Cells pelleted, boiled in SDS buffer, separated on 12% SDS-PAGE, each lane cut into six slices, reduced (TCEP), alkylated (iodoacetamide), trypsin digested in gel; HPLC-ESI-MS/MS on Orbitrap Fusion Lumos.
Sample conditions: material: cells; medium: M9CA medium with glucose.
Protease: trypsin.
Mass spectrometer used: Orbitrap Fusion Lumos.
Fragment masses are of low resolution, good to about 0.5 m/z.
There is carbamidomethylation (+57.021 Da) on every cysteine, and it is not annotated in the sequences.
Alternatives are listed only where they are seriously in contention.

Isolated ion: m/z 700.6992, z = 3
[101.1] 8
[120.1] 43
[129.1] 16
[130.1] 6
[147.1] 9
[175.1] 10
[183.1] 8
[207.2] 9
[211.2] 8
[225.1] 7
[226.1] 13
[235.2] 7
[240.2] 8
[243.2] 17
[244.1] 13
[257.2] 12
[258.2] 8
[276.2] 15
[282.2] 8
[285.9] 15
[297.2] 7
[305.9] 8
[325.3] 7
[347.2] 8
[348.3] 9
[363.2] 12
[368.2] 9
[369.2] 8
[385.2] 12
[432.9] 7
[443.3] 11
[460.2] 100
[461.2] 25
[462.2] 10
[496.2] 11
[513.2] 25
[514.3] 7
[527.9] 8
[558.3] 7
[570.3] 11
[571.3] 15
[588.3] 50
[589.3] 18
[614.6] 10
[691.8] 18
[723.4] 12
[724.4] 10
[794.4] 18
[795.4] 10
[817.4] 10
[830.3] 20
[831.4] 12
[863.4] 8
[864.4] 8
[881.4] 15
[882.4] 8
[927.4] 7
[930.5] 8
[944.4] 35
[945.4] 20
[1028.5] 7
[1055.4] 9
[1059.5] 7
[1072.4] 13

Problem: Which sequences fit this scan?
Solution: KQQQPLASFQNEIQPSTR
Assignment confidence: 99%
Not ruled out: none found

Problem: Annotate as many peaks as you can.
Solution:
y_1	175.1
y_2	276.2
y_3	363.2
y_4	460.2
y_5	588.3
y_7	830.3
y_8	944.4
y_9	1072.4
b_2	257.2
b_2++	129.1
b_3	385.2
b_4	513.2
b_5++	305.9
b_6	723.4
b_8	881.4
b_9	1028.5
y_5-NH3	571.3
y_8-NH3	927.4
b_2-NH3	240.2
b_3-NH3	368.2
b_4-NH3	496.2
b_8-H2O	863.4
a_1	101.1
b_7 or y_14++	794.4
imm F	120.1
y_4 13C	461.2
b_4 13C	514.3
y_5 13C	589.3
y_7 13C	831.4
b_8 13C	882.4
y_8 13C	945.4

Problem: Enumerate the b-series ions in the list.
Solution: b2, b3, b4, b5, b6, b8 and b9.

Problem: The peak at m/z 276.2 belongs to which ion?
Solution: The peak at m/z 276.2 is y_2: the last 2 residues (TR), charge 1+.

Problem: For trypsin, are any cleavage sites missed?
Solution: Yes, 1; the enzyme did not cut after K1.